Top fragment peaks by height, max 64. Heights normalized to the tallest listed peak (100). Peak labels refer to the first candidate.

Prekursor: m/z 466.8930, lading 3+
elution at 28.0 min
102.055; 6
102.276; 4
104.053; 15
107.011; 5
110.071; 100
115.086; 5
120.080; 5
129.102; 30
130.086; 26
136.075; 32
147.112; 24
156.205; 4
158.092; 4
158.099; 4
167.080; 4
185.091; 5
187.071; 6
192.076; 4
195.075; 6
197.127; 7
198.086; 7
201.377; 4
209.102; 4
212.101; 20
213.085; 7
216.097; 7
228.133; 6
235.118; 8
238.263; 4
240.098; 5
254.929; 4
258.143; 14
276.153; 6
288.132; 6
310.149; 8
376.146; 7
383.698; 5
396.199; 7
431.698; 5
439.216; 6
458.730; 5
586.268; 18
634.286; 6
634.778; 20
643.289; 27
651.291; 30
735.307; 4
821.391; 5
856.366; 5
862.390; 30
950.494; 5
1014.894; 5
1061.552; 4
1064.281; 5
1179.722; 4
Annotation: 102.055 = imm E; 110.071 = imm H; 129.102 = y1-18; 130.086 = y1-17; 136.075 = imm Y; 147.112 = y1; 185.091 = int PD-28; 198.086 = int NT-18; 209.102 = int AH; 212.101 = int PN; 213.085 = int PD; 216.097 = int NT; 228.133 = b2; 235.118 = int HP; 258.143 = y2-18; 276.153 = y2; 310.149 = int TAH; 376.146 = int PDY; 431.698 = y7(2+); 439.216 = y3; 586.268 = y10(2+); 634.286 = y11-18(2+); 634.778 = y11-17(2+); 643.289 = y11(2+); 651.291 = y5; 862.390 = y7
Candidate: INTAHPNPDYEK
Assignment confidence: very high, 99%
Could also be: none found
Modified residues: none | Formula: C61H91N17O21 | Precursor mass error: -0.3 ppm | Matched intensity: 75% | Bonds covered: 7 of 11 | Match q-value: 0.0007 | From protein: N-acyl-aliphatic-L-amino acid amidohydrolase (Bm17575, A0A4E9FDX0) | Location: 25-36 | Taxon: Brugia malayi | Precursor neutral mass: 1397.657 Da | Residues the ladder does not order: T3-H5, P6-N7, P8-D9

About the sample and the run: The origin of the sample is Brugia malayi. Conditions of this sample: material: whole worms; time: adult female; treatment: PNGase F deglycosylation in 18O water; extract: total tryptic peptides (no enrichment). Digestion: trypsin. These are HCD spectra acquired on Q Exactive.